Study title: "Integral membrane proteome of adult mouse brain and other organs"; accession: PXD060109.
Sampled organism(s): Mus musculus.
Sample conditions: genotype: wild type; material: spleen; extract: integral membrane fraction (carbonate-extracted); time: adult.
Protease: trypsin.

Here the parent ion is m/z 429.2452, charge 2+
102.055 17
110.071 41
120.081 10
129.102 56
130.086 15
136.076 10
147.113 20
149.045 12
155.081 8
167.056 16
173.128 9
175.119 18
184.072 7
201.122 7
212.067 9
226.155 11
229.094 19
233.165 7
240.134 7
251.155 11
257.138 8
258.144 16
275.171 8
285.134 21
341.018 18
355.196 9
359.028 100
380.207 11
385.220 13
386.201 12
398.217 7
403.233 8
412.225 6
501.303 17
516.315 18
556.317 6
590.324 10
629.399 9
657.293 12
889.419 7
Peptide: NNLIQQK
Posterior probability: 0.99
PTMs: none; Bonds covered: 5 of 6; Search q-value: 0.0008; Neutral mass: 856.476 Da; Order taken from the database: none
Marked peaks: 129.102 (y1-18) | 130.086 (y1-17) | 147.113 (y1) | 212.067 (b2-17) | 229.094 (b2) | 258.144 (y2-17) | 275.171 (y2) | 385.220 (y3-18) | 386.201 (y3-17) | 403.233 (y3) | 516.315 (y4) | 629.399 (y5)